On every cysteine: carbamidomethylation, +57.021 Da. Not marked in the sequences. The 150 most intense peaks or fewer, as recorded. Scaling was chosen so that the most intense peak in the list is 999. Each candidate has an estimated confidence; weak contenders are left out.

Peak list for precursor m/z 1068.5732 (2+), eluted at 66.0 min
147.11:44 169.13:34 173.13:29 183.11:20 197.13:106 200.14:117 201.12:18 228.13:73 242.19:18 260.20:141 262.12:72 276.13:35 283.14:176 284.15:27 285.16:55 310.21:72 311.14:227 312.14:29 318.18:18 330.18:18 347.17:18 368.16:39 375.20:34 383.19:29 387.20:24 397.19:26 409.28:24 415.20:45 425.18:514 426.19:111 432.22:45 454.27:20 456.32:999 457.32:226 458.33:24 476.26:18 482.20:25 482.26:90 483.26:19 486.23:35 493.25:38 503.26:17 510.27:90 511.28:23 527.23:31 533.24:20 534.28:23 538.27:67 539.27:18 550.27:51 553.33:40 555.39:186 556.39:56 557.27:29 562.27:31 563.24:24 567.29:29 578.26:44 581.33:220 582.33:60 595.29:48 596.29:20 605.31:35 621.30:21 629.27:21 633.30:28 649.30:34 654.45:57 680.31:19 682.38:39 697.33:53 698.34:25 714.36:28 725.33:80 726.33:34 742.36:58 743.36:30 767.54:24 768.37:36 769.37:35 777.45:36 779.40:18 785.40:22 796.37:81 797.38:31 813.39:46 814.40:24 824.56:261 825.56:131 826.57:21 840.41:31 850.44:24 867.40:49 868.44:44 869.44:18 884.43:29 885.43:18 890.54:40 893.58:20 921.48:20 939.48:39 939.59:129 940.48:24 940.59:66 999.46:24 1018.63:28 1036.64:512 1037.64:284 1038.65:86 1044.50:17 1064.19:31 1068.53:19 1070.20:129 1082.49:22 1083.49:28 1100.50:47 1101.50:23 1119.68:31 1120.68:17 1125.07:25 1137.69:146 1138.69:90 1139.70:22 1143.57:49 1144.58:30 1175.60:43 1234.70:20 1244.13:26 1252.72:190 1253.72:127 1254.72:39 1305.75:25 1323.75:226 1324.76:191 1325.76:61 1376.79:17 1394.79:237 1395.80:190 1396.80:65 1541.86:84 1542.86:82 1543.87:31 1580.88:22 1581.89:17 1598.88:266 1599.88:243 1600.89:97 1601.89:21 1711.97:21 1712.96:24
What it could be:
1. YFNIGFAADTPN[Deamidated]GLVVPVIK - 0.99
Modified residues: deamidation on N12
Cleavages seen: 17 of 19
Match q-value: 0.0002
Precursor neutral mass: 2135.132 Da
Order taken from the database: Y1-F2, P17-V18
What each peak is: y1 147.11, int(VP-CO) 169.13, int(VP) 197.13, int(NI-CO) 200.14, int(NI) 228.13, y2-H2O 242.19, y2 260.20, int(FN) 262.12, int(GFA) 276.13, a2 283.14, a2 13C 284.15, int(NIG) 285.16, int(PVI) 310.21, b2 311.14, b2 13C 312.14, int(IGF) 318.18, int(GFAA) 347.17, int(FNI) 375.20, int(PN[Deamidated]GL) 383.19, a3 397.19, int(LVVP) 409.28, b3 425.18, b3 13C 426.19, int(FNIG) 432.22, y4 456.32, y4 13C 457.32, y4 13C2 458.33, int(PN[Deamidated]GLV) 482.26, int(PN[Deamidated]GLV) 13C 483.26, a4 510.27, a4 13C 511.28, b4 538.27, b4 13C 539.27, y5 555.39, y5 13C 556.39, a5 567.29, b5-NH3 578.26, int(PN[Deamidated]GLVV) 581.33, int(PN[Deamidated]GLVV) 13C 582.33, b5 595.29, b5 13C 596.29, y6 654.45, a6 714.36, b6-NH3 725.33, b6-NH3 13C 726.33, b6 742.36, b6 13C 743.36, y7 767.54, a7 785.40, b7-NH3 796.37, b7 813.39, b7 13C 814.40, y8 824.56, y8 13C 825.56, y8 13C2 826.57, b8-NH3 867.40, b8 884.43, b8 13C 885.43, y9 939.59, y9 13C 940.59, b9 999.46, y10 1036.64, y10 13C 1037.64, y10 13C2 1038.65, b10-H2O 1082.49, b10-NH3 1083.49, b10 1100.50, b10 13C 1101.50, y11-H2O 1119.68, y11-H2O 13C 1120.68, y11 1137.69, y11 13C 1138.69, y11 13C2 1139.70, y12-H2O 1234.70, y12 1252.72, y12 13C 1253.72, y12 13C2 1254.72, y13-H2O 1305.75, y13 1323.75, y13 13C 1324.76, y13 13C2 1325.76, y14 1394.79, y14 13C 1395.80, y14 13C2 1396.80, y15 1541.86, y15 13C 1542.86, y15 13C2 1543.87, y16-H2O 1580.88, y16-H2O 13C 1581.89, y16 1598.88, y16 13C 1599.88, y16 13C2 1600.89, y16 13C3 1601.89, y17 1711.97, y17 13C 1712.96

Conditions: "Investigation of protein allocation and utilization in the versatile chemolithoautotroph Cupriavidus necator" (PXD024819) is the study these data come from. Taxon: Cupriavidus necator H16. Recorded for this sample: strain: H16 (DSM 428); genome: GCA_000009285.2; material: whole cells; setting: chemostat steady state; medium: minimal medium, ammonium limitation (fructose carbon source); dilution rate: 0.25 per hour. The peptides result from digestion with trypsin. The instrument was Q Exactive HF, and the fragmentation method was HCD.